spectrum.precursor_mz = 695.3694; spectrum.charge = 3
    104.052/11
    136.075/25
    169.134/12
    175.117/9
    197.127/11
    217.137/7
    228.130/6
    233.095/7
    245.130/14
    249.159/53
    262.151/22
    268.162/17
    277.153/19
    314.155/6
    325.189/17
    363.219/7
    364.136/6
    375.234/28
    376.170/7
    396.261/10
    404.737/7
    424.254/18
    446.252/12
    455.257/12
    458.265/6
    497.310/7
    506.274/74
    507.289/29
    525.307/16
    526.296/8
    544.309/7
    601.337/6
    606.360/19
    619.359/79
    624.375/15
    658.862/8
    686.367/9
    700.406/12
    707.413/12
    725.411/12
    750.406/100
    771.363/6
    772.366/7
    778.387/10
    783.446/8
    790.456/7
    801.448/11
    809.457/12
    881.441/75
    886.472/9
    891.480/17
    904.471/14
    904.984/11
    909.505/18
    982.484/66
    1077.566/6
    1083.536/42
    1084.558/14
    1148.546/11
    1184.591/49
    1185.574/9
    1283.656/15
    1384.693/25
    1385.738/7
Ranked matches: {"IYPVAGVTVTTTMMLMLSR": "99%"}
Modified residues: none
Elemental formula: C92H158N22O26S3
Theoretical neutral mass: 2083.0880 Da
Precursor mass error: -0.8 ppm
Bonds covered: 15 of 18
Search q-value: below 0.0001
Observed mass: 2083.086 Da
Fragment matches: 104.05 -> Imm-M; 136.08 -> Imm-Y; 169.13 -> int. PV-CO; 175.12 -> y1; 197.13 -> int. PV; 233.10 -> int. TM; 245.13 -> y4-NH3(2+); 249.16 -> a2; 262.15 -> y2; 277.15 -> b2; 325.19 -> int. PVAG; 364.14 -> int. TMM; 375.23 -> y3; 376.17 -> int. MML; 424.25 -> int. PVAGV; 455.26 -> b4-H2O; 506.27 -> y4; 526.30 -> b5-H2O; 544.31 -> b5; 601.34 -> b6; 619.36 -> y5; 700.41 -> b7; 750.41 -> y6; 783.45 -> b8-H2O; 801.45 -> b8; 881.44 -> y7; 904.47 -> y17(2+); 982.48 -> y8; 1083.54 -> y9; 1184.59 -> y10; 1283.66 -> y11; 1384.69 -> y12

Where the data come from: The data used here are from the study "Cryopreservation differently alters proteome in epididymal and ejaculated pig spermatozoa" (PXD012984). Species of origin: Sus scrofa domesticus. Sperm pellets extracted in urea/thiourea/CHAPS buffer, cleaned by 1D SDS-PAGE, in-gel trypsin digestion; nanoLC C18 180 min gradient on TripleTOF 5600, data-dependent acquisition for the spectral library and SWATH for quantification. Experimental condition: material: spermatozoa. Protein digestion was performed with trypsin. The data come from TripleTOF 5600.